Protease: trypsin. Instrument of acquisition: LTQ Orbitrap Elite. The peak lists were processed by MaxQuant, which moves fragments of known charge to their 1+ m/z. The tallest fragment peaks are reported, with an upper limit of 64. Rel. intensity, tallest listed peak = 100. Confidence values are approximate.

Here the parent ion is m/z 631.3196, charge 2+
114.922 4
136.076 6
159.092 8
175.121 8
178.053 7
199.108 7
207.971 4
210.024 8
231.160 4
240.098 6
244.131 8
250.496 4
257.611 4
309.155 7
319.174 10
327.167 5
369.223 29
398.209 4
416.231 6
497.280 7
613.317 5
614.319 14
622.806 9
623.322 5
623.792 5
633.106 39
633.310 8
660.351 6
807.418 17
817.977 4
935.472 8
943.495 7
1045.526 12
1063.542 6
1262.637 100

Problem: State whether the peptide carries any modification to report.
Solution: No modifications to list.

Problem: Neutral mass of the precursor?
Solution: Neutral mass = 2 × (m/z − 1.00728) = 1260.625 Da.

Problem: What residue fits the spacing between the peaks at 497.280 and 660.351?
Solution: Gap of 163.071 observed, consistent with residue mass 163.063 for tyrosine (Y).

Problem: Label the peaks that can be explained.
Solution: y3 369.223; y6 807.418; precursor-NH3^2 622.806; y7 935.472; y1 175.121; y4 497.280; b2 199.108; b3-H2O 309.155; y5 660.351; imm. Y 136.076; y8 1063.542; b3 327.167

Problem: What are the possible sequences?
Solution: {"PTQQFYQPPR": "high, 99%"}

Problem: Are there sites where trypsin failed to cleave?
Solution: Missed cleavages: none.

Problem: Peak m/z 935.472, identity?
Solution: m/z 935.472 corresponds to y7, i.e. the last 7 residues (QFYQPPR), charge 1+.